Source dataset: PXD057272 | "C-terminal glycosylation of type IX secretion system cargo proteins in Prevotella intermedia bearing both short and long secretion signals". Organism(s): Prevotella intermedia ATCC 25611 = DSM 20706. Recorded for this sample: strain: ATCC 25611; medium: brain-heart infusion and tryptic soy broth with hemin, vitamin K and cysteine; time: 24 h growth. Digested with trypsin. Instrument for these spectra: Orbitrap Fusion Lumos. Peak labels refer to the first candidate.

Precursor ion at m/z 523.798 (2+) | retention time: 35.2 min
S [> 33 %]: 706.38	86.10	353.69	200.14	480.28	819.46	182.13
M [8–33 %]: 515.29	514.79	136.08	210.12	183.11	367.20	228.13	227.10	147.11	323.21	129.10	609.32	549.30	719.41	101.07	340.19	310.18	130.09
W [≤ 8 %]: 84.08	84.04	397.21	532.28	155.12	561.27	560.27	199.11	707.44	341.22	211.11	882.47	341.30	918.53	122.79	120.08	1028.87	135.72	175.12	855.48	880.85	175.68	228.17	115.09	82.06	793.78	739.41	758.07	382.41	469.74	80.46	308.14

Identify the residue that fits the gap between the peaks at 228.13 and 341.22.
The gap comes to 113.09. The residue that fits is leucine or isoleucine (L/I), residue mass 113.08.

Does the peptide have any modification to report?
Modifications to report: none.

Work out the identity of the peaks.
y1	147.11
y2	310.18
y3	367.20
y4	480.28
y5	609.32
y6	706.38
y6++	353.69
y7	819.46
y8	918.53
b2	228.13
b3	341.22
y1-H2O	129.10
y1-NH3	130.09
b2-H2O	210.12
b2-NH3	211.11
b3-H2O	323.21
b5-H2O	549.30
b7-H2O	719.41
b8-H2O	882.47
a1	101.07
a2	200.14
parent-H2O++	514.79
internal PE-CO	199.11
internal PE	227.10
internal LPE	340.19
internal PEIG	397.21
internal PEIGY	560.27
E-H2O immonium	84.04
K-NH3 immonium	84.08
L/I immonium	86.10
Y immonium	136.08
parent-H2O++ isotope	515.29

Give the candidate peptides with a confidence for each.
QVLPEIGYK
Reliability: 99%

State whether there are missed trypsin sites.
Zero.